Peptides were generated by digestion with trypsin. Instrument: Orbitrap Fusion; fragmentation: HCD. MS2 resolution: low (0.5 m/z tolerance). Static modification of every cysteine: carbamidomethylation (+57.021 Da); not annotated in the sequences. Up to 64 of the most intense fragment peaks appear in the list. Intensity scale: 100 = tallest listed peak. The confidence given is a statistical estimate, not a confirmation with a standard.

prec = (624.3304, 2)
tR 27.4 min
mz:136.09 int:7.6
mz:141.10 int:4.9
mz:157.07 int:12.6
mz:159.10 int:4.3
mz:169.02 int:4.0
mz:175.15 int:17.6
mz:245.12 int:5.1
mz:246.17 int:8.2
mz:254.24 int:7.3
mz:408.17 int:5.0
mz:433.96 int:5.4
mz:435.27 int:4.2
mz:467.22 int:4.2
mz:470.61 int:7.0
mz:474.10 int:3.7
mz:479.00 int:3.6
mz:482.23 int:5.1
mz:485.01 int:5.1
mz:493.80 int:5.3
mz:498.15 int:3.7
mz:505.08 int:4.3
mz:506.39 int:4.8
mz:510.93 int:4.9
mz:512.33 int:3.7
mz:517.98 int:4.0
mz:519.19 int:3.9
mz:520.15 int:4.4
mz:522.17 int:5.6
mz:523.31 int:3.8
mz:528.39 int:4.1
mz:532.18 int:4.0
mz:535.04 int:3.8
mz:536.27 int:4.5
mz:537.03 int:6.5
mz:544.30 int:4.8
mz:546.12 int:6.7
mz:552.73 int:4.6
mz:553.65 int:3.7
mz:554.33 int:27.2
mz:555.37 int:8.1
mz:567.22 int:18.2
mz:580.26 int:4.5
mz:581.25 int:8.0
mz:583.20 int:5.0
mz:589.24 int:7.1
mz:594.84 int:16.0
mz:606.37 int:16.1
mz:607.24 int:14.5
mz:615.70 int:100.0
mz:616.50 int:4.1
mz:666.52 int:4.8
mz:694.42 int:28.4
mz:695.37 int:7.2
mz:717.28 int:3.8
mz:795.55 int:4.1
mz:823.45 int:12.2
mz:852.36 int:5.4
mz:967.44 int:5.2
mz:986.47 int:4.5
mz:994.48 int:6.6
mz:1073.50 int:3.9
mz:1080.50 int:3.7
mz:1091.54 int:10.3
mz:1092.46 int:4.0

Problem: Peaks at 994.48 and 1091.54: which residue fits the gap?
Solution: Between the peaks lies a gap of 97.06, matching proline (P), for which the residue mass is 97.05.

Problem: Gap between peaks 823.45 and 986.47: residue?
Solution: It works out to 163.02, which fits tyrosine (Y) (residue mass 163.06).

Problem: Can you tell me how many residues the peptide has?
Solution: 12 residues.

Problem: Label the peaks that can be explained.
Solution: 136.09 [Y immonium], 157.07 [y1-H2O+], 175.15 [y1+], 245.12 [y2-NH3+], 254.24 [b2+], 408.17 [y3-NH3+], 506.39 [y4-H2O+], 536.27 [b6-H2O+], 554.33 [b6+], 555.37 [b6+ isotope], 615.70 [prec-H2O++], 694.42 [y6+], 695.37 [y6+ isotope], 823.45 [b9+], 986.47 [b10+], 994.48 [y10+], 1091.54 [y11+], 1092.46 [y11+ isotope]

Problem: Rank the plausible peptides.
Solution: RPGGADGLVYSR, 0.99

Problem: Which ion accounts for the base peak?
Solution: mz=615.70; ion=prec-H2O++; description=the whole peptide after loss of water

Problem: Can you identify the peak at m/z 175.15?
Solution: The annotation at m/z 175.15 is y1+, which stands for the last residue (R), charge 1+.